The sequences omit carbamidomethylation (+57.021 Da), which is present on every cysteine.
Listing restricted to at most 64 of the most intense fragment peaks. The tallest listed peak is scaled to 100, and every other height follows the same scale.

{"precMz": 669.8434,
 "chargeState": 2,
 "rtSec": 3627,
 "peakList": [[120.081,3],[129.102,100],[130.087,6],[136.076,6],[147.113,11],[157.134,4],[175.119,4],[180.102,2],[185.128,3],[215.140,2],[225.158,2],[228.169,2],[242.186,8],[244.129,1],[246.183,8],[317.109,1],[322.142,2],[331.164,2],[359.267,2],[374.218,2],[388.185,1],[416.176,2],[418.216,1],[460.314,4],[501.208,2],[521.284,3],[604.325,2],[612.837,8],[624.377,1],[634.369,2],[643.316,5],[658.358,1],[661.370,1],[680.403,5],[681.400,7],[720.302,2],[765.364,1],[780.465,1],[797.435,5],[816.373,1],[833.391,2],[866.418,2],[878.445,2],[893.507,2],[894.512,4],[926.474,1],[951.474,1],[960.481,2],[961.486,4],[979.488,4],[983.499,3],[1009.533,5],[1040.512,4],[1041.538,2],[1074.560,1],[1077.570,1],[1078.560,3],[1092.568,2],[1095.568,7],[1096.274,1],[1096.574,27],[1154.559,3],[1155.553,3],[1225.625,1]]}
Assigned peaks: 175.119 is y1, 374.218 is y3, 521.284 is y4, 634.369 is y5, 797.435 is y6, 926.474 is y7, 983.499 is y8, 1040.512 is y9, 1154.559 is y10, 185.128 is b2, 157.134 is a2, 120.081 is imm(F), 136.076 is imm(Y), 1155.553 is y10 M+1
Rank 1: LANGGEYLFQAR
Confidence: 0.90
Not ruled out: n/a
Molecular formula: C60H91N17O18; Calculated monoisotopic mass: 1337.6728 Da; Explained intensity: 15%; Bonds covered: 9 of 11; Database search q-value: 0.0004; Observed mass: 1337.672 Da

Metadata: Digestion of the proteins employed trypsin. Analysis was carried out on Q Exactive HF.